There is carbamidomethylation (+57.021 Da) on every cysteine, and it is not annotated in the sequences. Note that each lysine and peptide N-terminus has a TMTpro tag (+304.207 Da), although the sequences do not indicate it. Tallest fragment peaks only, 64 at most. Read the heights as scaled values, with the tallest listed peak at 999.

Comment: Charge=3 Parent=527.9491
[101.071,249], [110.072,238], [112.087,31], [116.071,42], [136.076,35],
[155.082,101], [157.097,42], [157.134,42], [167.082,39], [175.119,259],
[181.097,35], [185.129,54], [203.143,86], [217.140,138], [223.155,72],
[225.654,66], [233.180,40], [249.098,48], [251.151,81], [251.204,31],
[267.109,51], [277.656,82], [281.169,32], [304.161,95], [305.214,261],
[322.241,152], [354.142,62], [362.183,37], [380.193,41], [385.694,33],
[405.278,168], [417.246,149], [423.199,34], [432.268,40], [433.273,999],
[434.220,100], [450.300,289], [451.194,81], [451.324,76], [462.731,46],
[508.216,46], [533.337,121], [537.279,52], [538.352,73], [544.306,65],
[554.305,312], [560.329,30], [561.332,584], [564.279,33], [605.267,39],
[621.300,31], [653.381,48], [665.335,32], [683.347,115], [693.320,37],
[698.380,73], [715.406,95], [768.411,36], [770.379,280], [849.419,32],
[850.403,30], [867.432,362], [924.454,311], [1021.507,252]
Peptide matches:
  QQPGPSEHIER (high)
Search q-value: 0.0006; Order not shown by the fragments: none
Matched peaks:
mz,ion
433.273,b1
561.332,b2
867.432,y7
554.305,y4
924.454,y8
770.379,y6
305.214,intact tag
175.119,y1
1021.507,y9
101.071,Imm-Q
110.072,Imm-H
405.278,a1
417.246,y3
533.337,a2
683.347,y5
155.082,int PG
434.220,y7 2+
304.161,y2
715.406,b4
277.656,y4 2+
451.194,int PSEH
251.151,int HI
698.380,b4-NH3
223.155,int HI-CO
544.306,b2-NH3
354.142,int SEH
537.279,y4-NH3
267.109,int EH
249.098,int EH-H2O
462.731,y8 2+
380.193,int EHI
605.267,int PGPSEH
693.320,int PSEHIE
362.183,int EHI-H2O
385.694,y6 2+
564.279,int PSEHI
849.419,y7-H2O
665.335,y5-H2O
112.087,Imm-R-NH3
850.403,y7-NH3

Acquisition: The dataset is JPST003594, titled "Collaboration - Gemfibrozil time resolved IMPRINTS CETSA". Sample origin: Homo sapiens. Sample conditions: strain: PC3; fraction: 18. Digestion enzyme: trypsin. The measurements used Q Exactive as the mass spectrometer and HCD for fragmentation.